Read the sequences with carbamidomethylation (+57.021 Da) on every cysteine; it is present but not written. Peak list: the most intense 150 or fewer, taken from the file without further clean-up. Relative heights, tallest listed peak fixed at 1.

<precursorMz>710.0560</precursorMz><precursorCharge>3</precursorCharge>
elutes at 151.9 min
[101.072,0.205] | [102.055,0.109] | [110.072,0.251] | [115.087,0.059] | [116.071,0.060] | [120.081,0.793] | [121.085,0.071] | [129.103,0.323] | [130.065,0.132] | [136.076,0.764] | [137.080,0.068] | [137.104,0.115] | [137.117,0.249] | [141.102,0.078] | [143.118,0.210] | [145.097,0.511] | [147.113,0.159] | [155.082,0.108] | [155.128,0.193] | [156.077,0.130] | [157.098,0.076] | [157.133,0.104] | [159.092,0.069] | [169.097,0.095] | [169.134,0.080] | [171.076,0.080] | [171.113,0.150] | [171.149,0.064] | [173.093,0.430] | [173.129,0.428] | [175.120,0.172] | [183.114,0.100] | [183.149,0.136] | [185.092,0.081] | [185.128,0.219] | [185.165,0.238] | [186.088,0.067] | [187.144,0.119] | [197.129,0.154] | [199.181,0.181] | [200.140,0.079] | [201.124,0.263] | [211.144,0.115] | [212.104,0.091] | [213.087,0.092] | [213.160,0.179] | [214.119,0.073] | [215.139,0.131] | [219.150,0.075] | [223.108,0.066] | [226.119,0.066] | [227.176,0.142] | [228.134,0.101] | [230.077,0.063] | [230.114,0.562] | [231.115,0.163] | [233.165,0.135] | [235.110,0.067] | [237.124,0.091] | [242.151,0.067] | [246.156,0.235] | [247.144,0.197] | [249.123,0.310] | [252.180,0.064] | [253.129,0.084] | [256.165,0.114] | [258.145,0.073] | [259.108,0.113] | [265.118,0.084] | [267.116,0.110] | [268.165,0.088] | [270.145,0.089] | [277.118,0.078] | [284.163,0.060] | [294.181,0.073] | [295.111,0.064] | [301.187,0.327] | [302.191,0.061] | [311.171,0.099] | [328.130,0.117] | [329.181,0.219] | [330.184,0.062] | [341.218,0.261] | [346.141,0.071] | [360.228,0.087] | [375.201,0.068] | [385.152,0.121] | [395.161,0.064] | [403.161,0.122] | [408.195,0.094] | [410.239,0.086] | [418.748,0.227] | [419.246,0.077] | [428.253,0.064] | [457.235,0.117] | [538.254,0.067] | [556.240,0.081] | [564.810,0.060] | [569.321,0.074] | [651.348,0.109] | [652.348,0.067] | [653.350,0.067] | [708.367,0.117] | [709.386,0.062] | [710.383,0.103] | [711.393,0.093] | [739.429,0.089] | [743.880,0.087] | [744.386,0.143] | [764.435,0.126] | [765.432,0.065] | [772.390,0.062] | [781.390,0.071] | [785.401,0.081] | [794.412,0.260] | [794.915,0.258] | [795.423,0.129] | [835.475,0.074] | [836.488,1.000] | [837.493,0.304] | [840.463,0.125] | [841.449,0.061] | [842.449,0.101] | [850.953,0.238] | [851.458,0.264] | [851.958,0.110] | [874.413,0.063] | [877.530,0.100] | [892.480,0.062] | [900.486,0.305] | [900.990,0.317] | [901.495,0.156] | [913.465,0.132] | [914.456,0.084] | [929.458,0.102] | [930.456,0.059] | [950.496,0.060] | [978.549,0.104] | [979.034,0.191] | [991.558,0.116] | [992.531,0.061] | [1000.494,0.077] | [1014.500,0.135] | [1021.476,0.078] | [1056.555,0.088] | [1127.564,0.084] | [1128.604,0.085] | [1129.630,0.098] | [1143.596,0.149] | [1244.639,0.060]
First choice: TAGVVLTATADHNLLLYEAR
Assignment confidence: very high
Molecular formula: C94H154N26O30
Calculated mass: 2127.1324 Da
Error: +6.5 ppm
Intensity explained: 38%
Backbone bonds with an ion: 15 of 19
Peak labels:
175.120 → y1 +R
246.156 → y2 +A
375.201 → y3 +E
538.254 → y4 +Y
651.348 → y5 +L
764.435 → y6 +L
991.558 → y8 +NL
1128.604 → y9 +H
564.810 → y9^2
708.367 → y12^2 +TAD
743.880 → y13^2 +A
794.412 → y14^2 +T
850.953 → y15^2 +L
900.486 → y16^2 +V
978.549 → y18^2 +GV
173.093 → b2 +TA
230.114 → b3 +G
329.181 → b4 +V
428.253 → b5 +V
785.401 → y14-H2O^2
842.449 → y15-NH3^2
155.082 → b2-H2O
212.104 → b3-H2O
311.171 → b4-H2O
410.239 → b5-H2O
145.097 → a2
301.187 → a4
228.134 → AGV internal
256.165 → GVV internal
341.218 → NLL internal
102.055 → immonium E
110.072 → immonium H
136.076 → immonium Y
137.080 → immonium Y M+1
231.115 → b3 M+1
302.191 → a4 M+1
330.184 → b4 M+1
652.348 → y5 M+1
744.386 → y13^2 M+1
765.432 → y6 M+1
794.915 → y14^2 M+1
795.423 → y14^2 M+2
851.458 → y15^2 M+1
851.958 → y15^2 M+2
900.990 → y16^2 M+1
901.495 → y16^2 M+2

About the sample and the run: Species of origin: Homo sapiens. Sample details: material: formalin-fixed paraffin-embedded tumor tissue; clinical group: diffuse large B-cell lymphoma; mixed: patient tumor and super-SILAC cell line standard; extract: tryptic peptides, strong anion exchange fractionation. Fragmentation mode: HCD.